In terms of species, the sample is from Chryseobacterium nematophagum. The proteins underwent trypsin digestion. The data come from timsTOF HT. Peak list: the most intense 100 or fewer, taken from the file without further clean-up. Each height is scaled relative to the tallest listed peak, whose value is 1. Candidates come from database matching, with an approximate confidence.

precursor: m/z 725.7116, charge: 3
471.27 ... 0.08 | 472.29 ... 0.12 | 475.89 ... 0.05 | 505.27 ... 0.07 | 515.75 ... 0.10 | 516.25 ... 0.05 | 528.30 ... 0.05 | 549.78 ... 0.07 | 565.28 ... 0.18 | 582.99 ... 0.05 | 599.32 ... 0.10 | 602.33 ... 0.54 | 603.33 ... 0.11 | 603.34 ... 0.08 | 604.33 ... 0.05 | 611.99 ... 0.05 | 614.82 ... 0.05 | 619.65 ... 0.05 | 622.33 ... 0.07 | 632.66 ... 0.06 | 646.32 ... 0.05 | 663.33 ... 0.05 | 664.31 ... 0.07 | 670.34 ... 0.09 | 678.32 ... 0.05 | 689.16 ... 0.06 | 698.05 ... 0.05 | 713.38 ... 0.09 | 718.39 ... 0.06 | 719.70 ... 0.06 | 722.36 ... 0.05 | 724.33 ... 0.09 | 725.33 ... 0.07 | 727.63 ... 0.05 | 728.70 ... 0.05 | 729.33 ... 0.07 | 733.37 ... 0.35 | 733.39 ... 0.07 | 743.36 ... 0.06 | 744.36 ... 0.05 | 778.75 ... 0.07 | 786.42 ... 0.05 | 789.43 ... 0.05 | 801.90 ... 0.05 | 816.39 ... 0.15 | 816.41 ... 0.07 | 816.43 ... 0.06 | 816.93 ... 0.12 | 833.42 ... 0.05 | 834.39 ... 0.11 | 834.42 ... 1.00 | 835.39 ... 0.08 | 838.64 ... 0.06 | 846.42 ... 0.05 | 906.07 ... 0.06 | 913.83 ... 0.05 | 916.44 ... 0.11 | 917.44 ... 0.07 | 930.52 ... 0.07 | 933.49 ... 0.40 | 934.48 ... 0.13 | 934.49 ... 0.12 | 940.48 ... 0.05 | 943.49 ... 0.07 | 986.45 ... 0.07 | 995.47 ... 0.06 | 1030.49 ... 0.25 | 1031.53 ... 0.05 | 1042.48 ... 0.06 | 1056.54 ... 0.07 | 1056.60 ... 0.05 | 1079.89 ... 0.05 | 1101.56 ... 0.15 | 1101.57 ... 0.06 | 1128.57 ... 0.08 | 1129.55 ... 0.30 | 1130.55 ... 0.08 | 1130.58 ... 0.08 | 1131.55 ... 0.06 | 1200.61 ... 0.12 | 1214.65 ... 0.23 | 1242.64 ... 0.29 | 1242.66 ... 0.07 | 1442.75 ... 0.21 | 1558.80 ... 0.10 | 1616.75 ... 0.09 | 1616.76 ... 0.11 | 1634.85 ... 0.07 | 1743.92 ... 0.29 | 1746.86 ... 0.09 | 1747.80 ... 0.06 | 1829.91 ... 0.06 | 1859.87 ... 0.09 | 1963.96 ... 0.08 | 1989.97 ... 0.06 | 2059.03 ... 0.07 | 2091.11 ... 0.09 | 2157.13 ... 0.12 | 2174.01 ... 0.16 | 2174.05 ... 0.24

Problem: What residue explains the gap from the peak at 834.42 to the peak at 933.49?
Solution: For a gap of 99.07, the match is valine (V), with residue mass 99.07.

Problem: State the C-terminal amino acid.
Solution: K (lysine).

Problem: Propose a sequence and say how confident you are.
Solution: IKDGWTDVDVIVTMPAVMGK [0.99]

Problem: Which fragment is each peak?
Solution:
y5 505.27
y6 602.33
y7 733.37
y8 834.42
y9 933.49
y19++ 1031.53
b7 816.39
b9 1030.49
b9++ 515.75
b10 1129.55
b10++ 565.28
b11 1242.64
b13 1442.75
y8-H2O 816.41
y12-H2O 1242.66
y12-NH3++ 622.33
y15-NH3 1558.80
a10 1101.56
a11 1214.65
prec-H2O+++ 719.70
b9++ iso1 516.25
y6 iso1 603.33
y6 iso1 603.34
y9 iso1 934.49
b10 iso1 1130.55
b10 iso2 1131.55

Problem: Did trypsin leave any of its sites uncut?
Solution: The missed-cleavage count is 1, with no cut after K2.

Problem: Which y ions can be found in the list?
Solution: y5, y6, y7, y8, y9 and y19.